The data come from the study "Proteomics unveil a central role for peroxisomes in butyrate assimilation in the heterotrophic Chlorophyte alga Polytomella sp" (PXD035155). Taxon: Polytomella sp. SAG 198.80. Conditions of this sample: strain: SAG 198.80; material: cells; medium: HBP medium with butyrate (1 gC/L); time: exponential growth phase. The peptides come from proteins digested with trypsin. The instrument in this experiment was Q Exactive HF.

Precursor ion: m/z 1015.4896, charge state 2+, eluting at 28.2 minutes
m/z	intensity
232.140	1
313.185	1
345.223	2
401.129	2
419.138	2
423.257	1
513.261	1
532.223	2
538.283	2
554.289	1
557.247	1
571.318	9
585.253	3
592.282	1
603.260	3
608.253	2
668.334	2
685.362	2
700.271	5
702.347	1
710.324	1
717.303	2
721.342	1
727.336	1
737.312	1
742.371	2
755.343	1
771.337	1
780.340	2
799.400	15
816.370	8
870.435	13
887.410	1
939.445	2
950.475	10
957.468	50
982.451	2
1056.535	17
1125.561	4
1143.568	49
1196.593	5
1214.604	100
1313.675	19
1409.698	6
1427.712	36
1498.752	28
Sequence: DSTDLANVASVSAGGNPEIGR (very strong)
Chemical formula: C82H136N26O34 | Error: -3.2 ppm | Explained intensity: 92% | Bonds covered: 15 of 20 | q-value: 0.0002 | Source protein: Uncharacterized protein (PPAR00522_LOCUS17685, A0A7S0VJG3) | Position in protein: 175-195 | Observed mass: 2028.965 Da | Stretches of unproven order: D1-D4, P17-E18, G20-R21
Peak annotations:
- 1214.60: y13
- 957.47: y10
- 1143.57: y12
- 1427.71: y15
- 1498.75: y16
- 1313.68: y14
- 1056.54: y11
- 799.40: y8
- 870.44: y9
- 571.32: y5
- 816.37: b8
- 1409.70: y15-H2O
- 700.27: b7-NH3
- 1196.59: y13-H2O
- 1125.56: y12-H2O
- 585.25: b6-H2O
- 603.26: b6
- 419.14: b4
- 717.30: b7
- 742.37: y7
- 685.36: y6
- 532.22: b5
- 668.33: y6-NH3
- 345.22: y3
- 401.13: b4-H2O
- 887.41: b9
- 554.29: y5-NH3
- 232.14: y2